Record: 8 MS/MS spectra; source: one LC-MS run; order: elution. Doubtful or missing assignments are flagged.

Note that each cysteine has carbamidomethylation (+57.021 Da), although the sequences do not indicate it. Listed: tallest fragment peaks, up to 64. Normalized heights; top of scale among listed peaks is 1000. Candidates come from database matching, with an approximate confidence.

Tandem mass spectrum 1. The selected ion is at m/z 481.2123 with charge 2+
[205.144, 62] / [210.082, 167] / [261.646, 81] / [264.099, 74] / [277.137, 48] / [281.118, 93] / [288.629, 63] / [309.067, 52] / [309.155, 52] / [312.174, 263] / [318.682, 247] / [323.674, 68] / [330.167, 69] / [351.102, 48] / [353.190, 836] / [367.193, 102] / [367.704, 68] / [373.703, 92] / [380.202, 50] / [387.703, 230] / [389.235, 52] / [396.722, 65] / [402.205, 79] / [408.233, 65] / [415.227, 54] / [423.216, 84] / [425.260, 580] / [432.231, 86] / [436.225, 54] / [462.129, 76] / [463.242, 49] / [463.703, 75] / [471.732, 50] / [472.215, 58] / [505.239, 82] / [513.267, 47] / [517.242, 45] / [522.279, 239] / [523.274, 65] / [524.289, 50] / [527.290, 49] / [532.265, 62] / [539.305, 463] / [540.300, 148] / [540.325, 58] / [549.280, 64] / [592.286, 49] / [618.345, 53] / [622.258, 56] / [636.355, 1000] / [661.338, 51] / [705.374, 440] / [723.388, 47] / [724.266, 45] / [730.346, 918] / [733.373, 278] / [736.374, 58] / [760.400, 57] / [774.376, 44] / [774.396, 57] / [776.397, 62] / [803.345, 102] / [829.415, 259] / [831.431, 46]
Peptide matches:
* ASS[Phospho]PNLHR (90%)
* AS[Phospho]SPNLHR (10%)
What each peak is (first sequence): 636.36 is y5 | 353.19 is y6-H3PO4²⁺ | 425.26 is y3 | 539.31 is y4 | 705.37 is y6-H3PO4 | 312.17 is y2 | 318.68 is y5²⁺ | 522.28 is y4-NH3 | 803.35 is y6 | 432.23 is precursor-H3PO4²⁺ | 261.65 is y4-NH3²⁺ | 408.23 is y3-NH3 | 472.22 is precursor-H2O²⁺

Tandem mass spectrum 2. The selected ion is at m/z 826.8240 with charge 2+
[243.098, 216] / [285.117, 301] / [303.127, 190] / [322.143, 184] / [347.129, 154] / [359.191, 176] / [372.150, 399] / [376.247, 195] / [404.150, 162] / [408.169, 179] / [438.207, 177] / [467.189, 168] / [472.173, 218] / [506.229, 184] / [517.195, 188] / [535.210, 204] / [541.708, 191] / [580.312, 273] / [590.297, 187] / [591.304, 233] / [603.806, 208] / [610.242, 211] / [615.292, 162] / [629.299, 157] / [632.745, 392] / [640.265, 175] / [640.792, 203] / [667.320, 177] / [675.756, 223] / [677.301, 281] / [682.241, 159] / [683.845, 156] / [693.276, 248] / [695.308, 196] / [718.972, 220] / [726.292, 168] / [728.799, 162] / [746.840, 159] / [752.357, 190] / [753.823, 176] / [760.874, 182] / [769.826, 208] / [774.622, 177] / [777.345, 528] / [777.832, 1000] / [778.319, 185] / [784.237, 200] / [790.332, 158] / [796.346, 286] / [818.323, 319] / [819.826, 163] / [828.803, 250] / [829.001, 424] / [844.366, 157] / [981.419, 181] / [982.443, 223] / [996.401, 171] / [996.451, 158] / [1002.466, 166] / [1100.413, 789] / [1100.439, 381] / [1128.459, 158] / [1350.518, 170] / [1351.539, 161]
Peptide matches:
* GGSTSYGTGSETES[Phospho]PR (70%)
* GGSTSYGTGS[Phospho]ETESPR (10%)
* GGSTSYGTGSET[Phospho]ESPR (10%)
What each peak is (first sequence): 777.83 is precursor-H3PO4²⁺ | 1100.41 is y10 | 372.15 is b5-H2O | 285.12 is b4-H2O | 677.30 is y13-H3PO4²⁺ | 693.28 is b8-H2O | 675.76 is y12²⁺ | 610.24 is b7 | 535.21 is b6-H2O | 541.71 is y10-H2O²⁺ | 303.13 is b4 | 1350.52 is y12 | 726.29 is y13²⁺ | 844.37 is y8-H3PO4

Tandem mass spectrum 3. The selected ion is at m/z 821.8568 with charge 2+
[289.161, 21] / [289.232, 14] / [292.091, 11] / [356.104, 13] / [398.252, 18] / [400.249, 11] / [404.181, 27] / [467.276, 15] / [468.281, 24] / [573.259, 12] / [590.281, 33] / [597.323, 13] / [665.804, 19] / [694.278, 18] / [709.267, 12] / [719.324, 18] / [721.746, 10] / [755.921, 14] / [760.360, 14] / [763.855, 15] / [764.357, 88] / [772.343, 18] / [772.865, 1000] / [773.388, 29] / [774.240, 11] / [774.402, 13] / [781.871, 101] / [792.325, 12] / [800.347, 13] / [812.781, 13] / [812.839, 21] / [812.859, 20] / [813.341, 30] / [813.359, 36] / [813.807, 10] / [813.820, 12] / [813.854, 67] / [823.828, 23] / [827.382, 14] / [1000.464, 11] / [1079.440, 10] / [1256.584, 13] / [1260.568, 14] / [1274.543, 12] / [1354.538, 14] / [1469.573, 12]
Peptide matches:
* RQIS[Phospho]EETESVDNR (95%)
What each peak is: 772.87 is precursor-H3PO4²⁺ | 813.85 is precursor-H2O²⁺+2i | 813.36 is precursor-H2O²⁺+i | 590.28 is y5 | 813.34 is precursor-NH3²⁺ | 404.18 is y3 | 289.16 is y2 | 812.86 is precursor-H2O²⁺ | 719.32 is y6 | 694.28 is b5 | 398.25 is b3 | 467.28 is b4-H3PO4 | 1354.54 is b11 | 1260.57 is y11-H3PO4 | 1256.58 is b11-H3PO4 | 1469.57 is y12-NH3 | 573.26 is y5-NH3

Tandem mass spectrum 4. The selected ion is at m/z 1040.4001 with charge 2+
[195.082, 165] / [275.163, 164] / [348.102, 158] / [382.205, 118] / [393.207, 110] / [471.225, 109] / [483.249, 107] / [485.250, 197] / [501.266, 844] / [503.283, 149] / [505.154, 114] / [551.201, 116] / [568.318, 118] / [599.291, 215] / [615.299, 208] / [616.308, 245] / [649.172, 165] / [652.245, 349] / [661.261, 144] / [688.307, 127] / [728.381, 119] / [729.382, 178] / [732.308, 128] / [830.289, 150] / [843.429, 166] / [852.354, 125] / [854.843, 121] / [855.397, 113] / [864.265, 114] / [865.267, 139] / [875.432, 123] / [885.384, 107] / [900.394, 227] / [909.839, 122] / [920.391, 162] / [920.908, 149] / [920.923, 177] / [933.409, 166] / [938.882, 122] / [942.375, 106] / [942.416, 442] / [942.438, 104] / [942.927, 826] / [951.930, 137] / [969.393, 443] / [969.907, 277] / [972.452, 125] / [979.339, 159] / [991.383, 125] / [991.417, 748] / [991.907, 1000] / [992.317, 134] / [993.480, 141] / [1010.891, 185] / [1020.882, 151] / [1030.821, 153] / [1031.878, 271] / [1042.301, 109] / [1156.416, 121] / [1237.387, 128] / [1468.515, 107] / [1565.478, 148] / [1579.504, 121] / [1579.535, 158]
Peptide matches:
* GRTS[Phospho]S[Phospho]TNEDEDLNPEQK (30%)
* GRT[Phospho]SS[Phospho]TNEDEDLNPEQK (20%)
* GRTSS[Phospho]T[Phospho]NEDEDLNPEQK (20%)
* GRTS[Phospho]ST[Phospho]NEDEDLNPEQK (10%)
What each peak is (first sequence): 501.27 is y4 | 991.42 is precursor-H3PO4²⁺ | 652.25 is b6-H3PO4 | 1031.88 is precursor-NH3²⁺ | 615.30 is y5 | 843.43 is y7 | 649.17 is b5 | 1579.54 is b13 | 830.29 is b14-NH3²⁺ | 1237.39 is b10 | 972.45 is y8 | 728.38 is y6 | 551.20 is b5-H3PO4 | 864.27 is b7 | 483.25 is y4-H2O

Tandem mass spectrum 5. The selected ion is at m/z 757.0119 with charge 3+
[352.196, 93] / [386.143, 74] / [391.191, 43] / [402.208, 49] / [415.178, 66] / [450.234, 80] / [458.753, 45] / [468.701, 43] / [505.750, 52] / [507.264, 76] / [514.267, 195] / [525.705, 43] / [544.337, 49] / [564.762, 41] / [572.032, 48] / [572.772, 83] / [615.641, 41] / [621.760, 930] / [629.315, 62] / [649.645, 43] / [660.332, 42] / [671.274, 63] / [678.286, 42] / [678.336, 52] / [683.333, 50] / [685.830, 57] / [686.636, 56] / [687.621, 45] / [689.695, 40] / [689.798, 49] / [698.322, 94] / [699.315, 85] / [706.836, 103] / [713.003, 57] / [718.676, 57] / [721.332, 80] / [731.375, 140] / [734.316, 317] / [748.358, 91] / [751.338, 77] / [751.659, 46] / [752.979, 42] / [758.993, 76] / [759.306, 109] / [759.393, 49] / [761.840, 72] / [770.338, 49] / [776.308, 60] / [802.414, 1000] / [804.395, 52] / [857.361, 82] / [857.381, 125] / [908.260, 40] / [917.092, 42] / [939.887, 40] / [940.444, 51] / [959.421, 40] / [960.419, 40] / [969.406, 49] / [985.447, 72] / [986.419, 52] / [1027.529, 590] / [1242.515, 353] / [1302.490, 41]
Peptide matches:
* TLHPAPNAPQPCQVSS[Phospho]LSER (85%)
* TLHPAPNAPQPCQVS[Phospho]SLSER (10%)
What each peak is (first sequence): 802.41 is b8 | 621.76 is y10²⁺ | 1027.53 is b10 | 1242.52 is y10 | 734.32 is y12²⁺ | 514.27 is b10²⁺ | 731.38 is b7 | 857.38 is y7 | 706.84 is b13²⁺ | 698.32 is b13-NH3²⁺ | 352.20 is b3 | 572.77 is y10-H3PO4²⁺ | 450.23 is b9²⁺ | 751.34 is precursor-NH3³⁺ | 985.45 is y8 | 671.27 is y5 | 505.75 is b10-NH3²⁺ | 759.39 is y7-H3PO4 | 391.19 is y3 | 660.33 is y6-H3PO4 | 959.42 is y17²⁺

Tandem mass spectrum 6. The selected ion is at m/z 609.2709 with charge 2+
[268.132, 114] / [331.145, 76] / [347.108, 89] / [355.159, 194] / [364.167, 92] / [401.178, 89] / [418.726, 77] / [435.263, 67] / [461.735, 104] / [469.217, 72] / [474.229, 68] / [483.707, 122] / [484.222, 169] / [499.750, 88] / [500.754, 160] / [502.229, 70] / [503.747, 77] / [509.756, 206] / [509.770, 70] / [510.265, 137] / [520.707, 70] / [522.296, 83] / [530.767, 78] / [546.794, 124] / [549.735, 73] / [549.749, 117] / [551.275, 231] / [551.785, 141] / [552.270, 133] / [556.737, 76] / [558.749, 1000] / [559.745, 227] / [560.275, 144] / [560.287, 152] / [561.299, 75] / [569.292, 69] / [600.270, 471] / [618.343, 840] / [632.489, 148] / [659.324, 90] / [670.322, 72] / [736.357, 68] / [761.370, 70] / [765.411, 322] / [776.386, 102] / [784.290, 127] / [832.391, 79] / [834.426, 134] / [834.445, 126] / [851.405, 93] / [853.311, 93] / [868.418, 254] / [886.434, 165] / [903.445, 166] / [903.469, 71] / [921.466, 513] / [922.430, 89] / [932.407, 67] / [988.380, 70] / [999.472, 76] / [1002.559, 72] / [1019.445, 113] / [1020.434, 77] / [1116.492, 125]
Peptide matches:
* TPSS[Phospho]FPSSLSK (95%)
What each peak is: 558.75 is y10²⁺ | 618.34 is y6 | 921.47 is y9-H3PO4 | 600.27 is precursor-H2O²⁺ | 765.41 is y7 | 355.16 is b4-H3PO4 | 886.43 is b9-H3PO4 | 560.29 is precursor-H3PO4²⁺ | 784.29 is b7 | 1116.49 is y10 | 549.75 is y10-H2O²⁺ | 1019.45 is y9 | 853.31 is b8-H2O | 502.23 is b5-H3PO4 | 932.41 is y8

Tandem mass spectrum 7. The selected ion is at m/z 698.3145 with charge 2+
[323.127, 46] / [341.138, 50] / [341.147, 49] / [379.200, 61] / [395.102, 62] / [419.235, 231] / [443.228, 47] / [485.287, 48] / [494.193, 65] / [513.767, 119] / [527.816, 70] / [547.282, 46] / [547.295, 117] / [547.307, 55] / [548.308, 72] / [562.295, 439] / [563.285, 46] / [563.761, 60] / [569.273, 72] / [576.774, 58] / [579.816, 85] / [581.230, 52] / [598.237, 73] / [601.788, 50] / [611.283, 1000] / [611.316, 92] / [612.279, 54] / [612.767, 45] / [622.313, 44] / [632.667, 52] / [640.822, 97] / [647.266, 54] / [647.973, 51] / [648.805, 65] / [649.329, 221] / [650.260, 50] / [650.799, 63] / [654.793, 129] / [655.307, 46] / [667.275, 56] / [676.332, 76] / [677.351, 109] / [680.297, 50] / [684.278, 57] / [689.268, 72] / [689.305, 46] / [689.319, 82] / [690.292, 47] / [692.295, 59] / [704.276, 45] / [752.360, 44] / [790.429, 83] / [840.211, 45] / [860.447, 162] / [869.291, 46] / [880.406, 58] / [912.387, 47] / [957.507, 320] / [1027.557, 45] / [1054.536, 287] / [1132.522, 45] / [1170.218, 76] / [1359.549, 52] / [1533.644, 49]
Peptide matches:
* SSPS[Phospho]PALEQPFR (99%)
What each peak is: 611.28 is y10²⁺ | 562.30 is y10-H3PO4²⁺ | 957.51 is y8 | 419.24 is y3 | 649.33 is precursor-H3PO4²⁺ | 860.45 is y7 | 654.79 is y11²⁺ | 513.77 is y9-H3PO4²⁺ | 547.30 is y4 | 689.32 is precursor-H2O²⁺ | 676.33 is y5 | 341.15 is b4-H3PO4 | 622.31 is b7-H3PO4

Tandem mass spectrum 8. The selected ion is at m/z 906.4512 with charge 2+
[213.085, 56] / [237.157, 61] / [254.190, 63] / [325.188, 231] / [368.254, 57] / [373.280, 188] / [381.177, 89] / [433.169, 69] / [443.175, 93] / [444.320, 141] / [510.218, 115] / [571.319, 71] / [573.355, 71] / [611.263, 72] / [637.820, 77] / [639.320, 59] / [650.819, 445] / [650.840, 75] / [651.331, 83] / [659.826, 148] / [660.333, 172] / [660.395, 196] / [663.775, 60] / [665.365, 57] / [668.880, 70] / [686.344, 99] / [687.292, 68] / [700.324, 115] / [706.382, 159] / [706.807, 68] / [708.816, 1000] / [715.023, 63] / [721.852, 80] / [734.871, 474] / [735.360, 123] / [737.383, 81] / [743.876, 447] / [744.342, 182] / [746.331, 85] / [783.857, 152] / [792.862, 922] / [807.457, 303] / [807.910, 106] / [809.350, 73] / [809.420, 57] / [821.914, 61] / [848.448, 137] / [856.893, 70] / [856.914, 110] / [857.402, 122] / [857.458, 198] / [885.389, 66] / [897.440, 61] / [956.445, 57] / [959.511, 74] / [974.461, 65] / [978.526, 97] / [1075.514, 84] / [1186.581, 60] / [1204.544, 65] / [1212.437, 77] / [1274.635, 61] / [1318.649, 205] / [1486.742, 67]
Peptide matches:
* VKPAPDETS[Phospho]FSEALLK (95%)
What each peak is: 708.82 is y12²⁺ | 792.86 is y14²⁺ | 743.88 is y14-H3PO4²⁺ | 807.46 is y7 | 1318.65 is y12-H3PO4 | 857.46 is precursor-H3PO4²⁺ | 660.40 is y6 | 373.28 is y3 | 744.34 is y13²⁺ | 660.33 is y12-H3PO4²⁺+i | 783.86 is y14-H2O²⁺ | 659.83 is y12-H3PO4²⁺ | 444.32 is y4 | 510.22 is internal-PAPDE | 856.91 is y15²⁺ | 807.91 is y15-H3PO4²⁺ | 443.18 is internal-PDET | 381.18 is internal-PAPD | 1075.51 is y9 | 737.38 is b7 | 611.26 is b11-H2O²⁺ | 573.36 is y5 | 1486.74 is y14-H3PO4 | 1204.54 is y10 | 974.46 is y8 | 897.44 is precursor-H2O²⁺ | 956.45 is y8-H2O | 213.09 is internal-PD

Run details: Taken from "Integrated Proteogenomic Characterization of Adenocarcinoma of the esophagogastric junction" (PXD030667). The sample was prepared from Homo sapiens. Tissue ground in liquid nitrogen, Triton X-100 lysis, TCA precipitation, trypsin digestion; IMAC phosphopeptide enrichment for phosphoproteome; nanoElute nanoLC on 25 cm C18 column, timsTOF Pro in PASEF mode. The protease used was trypsin.